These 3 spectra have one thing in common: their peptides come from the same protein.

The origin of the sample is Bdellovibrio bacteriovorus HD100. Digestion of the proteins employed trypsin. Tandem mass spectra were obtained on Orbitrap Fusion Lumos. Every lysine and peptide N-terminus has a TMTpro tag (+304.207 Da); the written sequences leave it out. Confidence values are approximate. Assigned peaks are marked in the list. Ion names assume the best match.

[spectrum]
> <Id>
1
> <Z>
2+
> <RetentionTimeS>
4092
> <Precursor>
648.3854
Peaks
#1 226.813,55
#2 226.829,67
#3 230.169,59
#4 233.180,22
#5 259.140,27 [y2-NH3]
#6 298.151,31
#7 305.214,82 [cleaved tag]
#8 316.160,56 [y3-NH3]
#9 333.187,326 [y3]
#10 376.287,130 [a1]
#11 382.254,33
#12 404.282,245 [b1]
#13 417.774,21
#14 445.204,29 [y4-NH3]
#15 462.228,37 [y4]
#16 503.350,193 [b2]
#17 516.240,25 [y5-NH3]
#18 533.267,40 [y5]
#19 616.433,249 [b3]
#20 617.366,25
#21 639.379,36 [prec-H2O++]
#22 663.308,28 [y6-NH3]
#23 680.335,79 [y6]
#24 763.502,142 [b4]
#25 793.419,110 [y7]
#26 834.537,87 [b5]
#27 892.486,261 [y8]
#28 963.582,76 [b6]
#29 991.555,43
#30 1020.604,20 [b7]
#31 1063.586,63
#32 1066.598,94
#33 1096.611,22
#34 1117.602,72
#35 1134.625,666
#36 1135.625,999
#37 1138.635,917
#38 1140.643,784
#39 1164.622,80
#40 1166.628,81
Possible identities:
1. VVIFAEGTR (prob. 99%)

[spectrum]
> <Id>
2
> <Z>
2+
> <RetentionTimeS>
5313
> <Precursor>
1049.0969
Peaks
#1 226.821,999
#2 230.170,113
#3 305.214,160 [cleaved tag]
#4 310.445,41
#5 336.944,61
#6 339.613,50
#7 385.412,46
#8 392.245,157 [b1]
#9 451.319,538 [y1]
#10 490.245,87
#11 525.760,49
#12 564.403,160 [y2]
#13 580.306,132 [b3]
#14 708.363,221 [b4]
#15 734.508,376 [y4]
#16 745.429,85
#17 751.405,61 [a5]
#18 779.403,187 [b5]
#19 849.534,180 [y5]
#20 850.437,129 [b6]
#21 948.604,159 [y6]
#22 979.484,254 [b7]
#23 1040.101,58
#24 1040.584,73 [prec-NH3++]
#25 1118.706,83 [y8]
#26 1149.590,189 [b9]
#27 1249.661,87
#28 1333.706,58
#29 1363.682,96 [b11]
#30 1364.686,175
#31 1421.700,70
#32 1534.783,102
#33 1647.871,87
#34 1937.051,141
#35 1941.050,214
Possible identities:
1. SGMQAAEAVVDGLIK (prob. 99%)

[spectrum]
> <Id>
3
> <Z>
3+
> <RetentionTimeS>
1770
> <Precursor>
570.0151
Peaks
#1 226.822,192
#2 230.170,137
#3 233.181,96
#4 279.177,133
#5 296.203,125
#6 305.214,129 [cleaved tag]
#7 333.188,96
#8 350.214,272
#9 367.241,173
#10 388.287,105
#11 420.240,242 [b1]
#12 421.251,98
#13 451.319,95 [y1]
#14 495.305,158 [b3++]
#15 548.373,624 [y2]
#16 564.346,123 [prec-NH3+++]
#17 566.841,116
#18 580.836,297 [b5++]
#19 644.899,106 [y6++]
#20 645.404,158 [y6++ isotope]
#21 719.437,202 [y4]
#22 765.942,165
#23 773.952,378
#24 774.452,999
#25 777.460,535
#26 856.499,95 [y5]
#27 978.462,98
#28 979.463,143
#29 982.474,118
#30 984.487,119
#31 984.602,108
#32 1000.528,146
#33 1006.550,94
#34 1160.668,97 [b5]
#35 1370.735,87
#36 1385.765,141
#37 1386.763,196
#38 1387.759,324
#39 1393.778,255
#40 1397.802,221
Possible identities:
1. DKHGNPK (prob. 99%)

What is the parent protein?
Electron transfer flavoprotein-ubiquinone oxidoreductase (etf-QO, Q6MPB3).

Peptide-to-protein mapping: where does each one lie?
DKHGNPK (182-188), VVIFAEGTR (201-209), SGMQAAEAVVDGLIK (363-377).

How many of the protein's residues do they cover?
31 of its 578 residues (5%).